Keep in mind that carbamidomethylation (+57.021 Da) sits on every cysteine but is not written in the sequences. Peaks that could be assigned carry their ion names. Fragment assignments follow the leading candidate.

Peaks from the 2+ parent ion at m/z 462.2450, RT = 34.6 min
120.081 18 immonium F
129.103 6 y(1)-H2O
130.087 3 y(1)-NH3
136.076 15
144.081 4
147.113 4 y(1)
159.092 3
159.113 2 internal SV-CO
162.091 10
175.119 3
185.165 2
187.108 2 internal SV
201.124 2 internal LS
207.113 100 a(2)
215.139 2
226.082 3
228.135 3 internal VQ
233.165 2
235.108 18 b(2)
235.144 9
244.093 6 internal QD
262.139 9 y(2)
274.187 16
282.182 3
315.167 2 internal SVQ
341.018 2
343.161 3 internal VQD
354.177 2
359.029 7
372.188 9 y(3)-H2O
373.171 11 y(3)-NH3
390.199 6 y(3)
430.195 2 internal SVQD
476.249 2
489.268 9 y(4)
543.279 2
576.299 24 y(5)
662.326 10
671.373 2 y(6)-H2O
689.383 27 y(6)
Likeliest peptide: SFLSVQDK (firm)
Molecular formula: C41H66N10O14
Protein match: F-box only protein 15 (FBXO15, Q8NCQ5)
Protein positions: 142-149
Organism: Homo sapiens
Observed mass: 922.475 Da
Order not shown by the fragments: S1-F2

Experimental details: Material from Homo sapiens was analysed. The peptide ions were fragmented by HCD.